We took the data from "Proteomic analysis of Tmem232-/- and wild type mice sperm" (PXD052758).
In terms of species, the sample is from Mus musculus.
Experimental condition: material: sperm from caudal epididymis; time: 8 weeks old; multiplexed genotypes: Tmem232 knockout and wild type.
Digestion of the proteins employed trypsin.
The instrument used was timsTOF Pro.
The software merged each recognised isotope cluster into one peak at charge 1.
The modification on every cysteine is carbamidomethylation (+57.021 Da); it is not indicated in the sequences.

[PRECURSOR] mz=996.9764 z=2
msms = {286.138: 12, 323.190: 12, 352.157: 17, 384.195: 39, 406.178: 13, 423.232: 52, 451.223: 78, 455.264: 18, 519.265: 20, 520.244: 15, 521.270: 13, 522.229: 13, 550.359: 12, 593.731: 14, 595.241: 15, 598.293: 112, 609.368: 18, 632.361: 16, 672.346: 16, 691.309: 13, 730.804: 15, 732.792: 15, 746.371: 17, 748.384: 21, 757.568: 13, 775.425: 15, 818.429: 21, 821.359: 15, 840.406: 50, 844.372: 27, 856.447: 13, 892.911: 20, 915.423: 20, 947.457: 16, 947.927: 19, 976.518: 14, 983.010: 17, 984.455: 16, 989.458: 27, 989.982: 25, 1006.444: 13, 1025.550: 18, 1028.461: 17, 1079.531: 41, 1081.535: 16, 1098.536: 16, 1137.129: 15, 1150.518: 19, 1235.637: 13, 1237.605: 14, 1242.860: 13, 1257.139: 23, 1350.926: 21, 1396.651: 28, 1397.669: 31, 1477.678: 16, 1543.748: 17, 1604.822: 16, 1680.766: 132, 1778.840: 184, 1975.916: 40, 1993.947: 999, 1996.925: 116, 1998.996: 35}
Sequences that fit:
1. VDVHFCGVNFADILACR | confident, 99%
Precursor error: +1.8 ppm
Bond coverage: 11 of 16
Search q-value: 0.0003
From protein: Quinone oxidoreductase-like protein 2 (Cryzl2, Q3UNZ8)
Order taken from the database: G7-V8, A11-D12, L14-R17
Interpreted peaks: 423.232: a4, 451.223: b4, 519.265: y4, 598.293: b5, 632.361: y5, 818.429: y7, 840.406: y14 2+, 947.457: y16 2+, 1028.461: b9, 1079.531: y9, 1235.637: y11, 1778.840: y15